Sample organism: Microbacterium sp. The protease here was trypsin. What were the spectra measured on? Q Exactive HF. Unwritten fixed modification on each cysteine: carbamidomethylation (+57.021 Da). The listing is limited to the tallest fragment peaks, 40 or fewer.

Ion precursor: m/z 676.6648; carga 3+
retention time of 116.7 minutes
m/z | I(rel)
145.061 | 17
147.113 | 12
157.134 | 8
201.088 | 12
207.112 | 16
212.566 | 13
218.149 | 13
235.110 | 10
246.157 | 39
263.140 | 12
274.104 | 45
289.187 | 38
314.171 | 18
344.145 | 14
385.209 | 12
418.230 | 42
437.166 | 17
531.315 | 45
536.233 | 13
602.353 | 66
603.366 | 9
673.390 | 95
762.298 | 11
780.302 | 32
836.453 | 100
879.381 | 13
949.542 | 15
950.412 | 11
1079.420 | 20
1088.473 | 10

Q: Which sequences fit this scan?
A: SGEYVEDVAELYAAIEAAK [0.99]

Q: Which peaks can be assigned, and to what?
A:
145.061 b2
147.113 y1
201.088 internal-AE
207.112 internal-YA-CO
218.149 y2
235.110 internal-YA
263.140 internal-YV
274.104 b3
289.187 y3
314.171 internal-AEL
344.145 internal-VED
385.209 internal-AAIE
418.230 y4
437.166 b4
531.315 y5
536.233 b5
602.353 y6
673.390 y7
762.298 b7-H2O
780.302 b7
836.453 y8
879.381 b8
949.542 y9
950.412 b9

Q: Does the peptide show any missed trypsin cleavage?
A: No.

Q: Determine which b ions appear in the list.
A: b2, b3, b4, b5, b7, b8 and b9.